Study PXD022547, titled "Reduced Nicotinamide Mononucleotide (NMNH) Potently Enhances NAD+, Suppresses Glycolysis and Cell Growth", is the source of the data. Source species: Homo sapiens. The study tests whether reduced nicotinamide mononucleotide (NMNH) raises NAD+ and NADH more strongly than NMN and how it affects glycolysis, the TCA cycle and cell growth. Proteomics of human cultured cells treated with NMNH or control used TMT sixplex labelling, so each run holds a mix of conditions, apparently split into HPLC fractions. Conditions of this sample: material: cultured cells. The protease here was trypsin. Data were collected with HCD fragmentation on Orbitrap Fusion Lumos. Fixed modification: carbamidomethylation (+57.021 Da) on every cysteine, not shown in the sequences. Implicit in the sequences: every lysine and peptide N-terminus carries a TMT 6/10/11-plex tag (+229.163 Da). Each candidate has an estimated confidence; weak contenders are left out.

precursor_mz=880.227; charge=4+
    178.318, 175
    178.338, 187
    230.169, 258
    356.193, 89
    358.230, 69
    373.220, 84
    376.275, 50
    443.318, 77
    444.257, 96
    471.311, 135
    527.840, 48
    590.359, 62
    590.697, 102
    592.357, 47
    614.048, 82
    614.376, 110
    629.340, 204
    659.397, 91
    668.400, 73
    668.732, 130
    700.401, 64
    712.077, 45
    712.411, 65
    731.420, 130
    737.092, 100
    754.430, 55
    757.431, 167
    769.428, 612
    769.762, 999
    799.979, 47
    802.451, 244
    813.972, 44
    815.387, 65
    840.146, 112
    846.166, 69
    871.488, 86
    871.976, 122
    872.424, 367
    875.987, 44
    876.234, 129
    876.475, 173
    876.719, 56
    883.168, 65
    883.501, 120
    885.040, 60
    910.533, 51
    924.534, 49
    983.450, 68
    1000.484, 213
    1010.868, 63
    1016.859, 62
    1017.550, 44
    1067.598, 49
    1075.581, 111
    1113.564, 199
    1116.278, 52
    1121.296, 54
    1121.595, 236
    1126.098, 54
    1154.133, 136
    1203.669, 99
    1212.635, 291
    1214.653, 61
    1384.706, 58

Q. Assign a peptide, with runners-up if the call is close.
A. AGIPKEEVKEAYMGN(+0.98)VLQGGEGQAPTR, 95%

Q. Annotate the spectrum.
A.
  230.169 intact tag
  356.193 y(3)-NH3+
  358.230 b(2)+
  373.220 y(3)+
  443.318 a(3)+
  444.257 y(4)+
  471.311 b(3)+
  527.840 b(6)++
  590.359 b(10)+++
  590.697 b(10)+++ isotope
  592.357 b(7)++
  614.048 b(11)+++
  629.340 y(6)+
  668.400 b(12)+++
  668.732 b(12)+++ isotope
  712.077 b(13)+++
  712.411 b(13)+++ isotope
  769.428 b(15)+++
  769.762 b(15)+++ isotope
  802.451 b(16)+++
  840.146 b(17)+++
  872.424 y(9)+
  875.987 parent-NH3++++
  876.234 parent-NH3++++ isotope
  885.040 b(10)++
  983.450 y(10)-NH3+
  1000.484 y(10)+
  1067.598 b(13)++
  1113.564 y(11)+
  1212.635 y(12)+

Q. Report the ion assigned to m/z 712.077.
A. m/z 712.077 = b(13)+++; the first 13 residues (AGIPKEEVKEAYM), charge 3+.